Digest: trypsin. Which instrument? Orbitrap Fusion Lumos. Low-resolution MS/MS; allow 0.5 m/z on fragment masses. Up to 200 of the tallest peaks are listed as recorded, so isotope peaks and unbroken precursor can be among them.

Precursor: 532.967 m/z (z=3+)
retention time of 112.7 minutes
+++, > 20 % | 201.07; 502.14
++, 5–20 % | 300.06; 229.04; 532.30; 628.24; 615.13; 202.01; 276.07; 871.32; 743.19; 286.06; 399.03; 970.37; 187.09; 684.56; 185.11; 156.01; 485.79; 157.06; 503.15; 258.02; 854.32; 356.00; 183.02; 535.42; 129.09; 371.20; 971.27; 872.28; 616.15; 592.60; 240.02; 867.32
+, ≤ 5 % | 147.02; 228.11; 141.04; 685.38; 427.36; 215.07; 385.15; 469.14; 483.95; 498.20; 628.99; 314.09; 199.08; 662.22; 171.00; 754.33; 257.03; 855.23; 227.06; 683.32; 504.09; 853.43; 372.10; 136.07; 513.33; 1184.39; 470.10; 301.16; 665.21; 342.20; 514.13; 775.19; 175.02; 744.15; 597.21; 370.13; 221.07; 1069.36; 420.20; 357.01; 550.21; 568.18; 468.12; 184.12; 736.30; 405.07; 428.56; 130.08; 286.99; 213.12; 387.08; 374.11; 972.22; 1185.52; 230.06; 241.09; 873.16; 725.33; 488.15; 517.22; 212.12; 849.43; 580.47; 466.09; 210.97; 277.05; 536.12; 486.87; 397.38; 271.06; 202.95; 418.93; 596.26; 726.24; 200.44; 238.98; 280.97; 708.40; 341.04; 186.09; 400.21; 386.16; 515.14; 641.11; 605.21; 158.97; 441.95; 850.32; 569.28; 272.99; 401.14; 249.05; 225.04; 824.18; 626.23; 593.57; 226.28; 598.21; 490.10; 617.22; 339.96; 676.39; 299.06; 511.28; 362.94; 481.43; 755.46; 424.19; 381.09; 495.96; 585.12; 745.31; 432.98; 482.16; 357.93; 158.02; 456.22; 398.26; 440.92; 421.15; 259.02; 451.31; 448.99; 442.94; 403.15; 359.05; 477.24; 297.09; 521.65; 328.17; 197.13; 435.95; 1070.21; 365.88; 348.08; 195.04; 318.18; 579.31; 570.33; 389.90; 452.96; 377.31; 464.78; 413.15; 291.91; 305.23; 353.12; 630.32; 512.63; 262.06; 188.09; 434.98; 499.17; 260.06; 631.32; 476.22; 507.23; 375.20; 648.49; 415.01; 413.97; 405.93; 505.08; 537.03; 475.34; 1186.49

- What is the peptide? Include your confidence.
  DILADVVQKLPEEK - firm

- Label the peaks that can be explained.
  147.02: y1 +K; 276.07: y2 +E; 405.07: y3 +E; 502.14: y4 +P; 615.13: y5 +L; 743.19: y6 +K; 871.32: y7 +Q; 970.37: y8 +V; 485.79: y8^2; 628.24: y11^2 +ADV; 684.56: y12^2 +L; 229.04: b2 +DI; 342.20: b3 +L; 854.32: b8; 258.02: y2-18; 201.07: a2; 503.15: y4 M+1; 616.15: y5 M+1; 744.15: y6 M+1; 855.23: b8 M+1; 872.28: y7 M+1; 971.27: y8 M+1

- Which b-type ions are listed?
  b2, b3 and b8.

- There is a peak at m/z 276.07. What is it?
  m/z 276.07 is labelled y2, which refers to the last 2 residues (EK), charge 1+.

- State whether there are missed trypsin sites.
  Yes, 1; the enzyme did not cut after K9.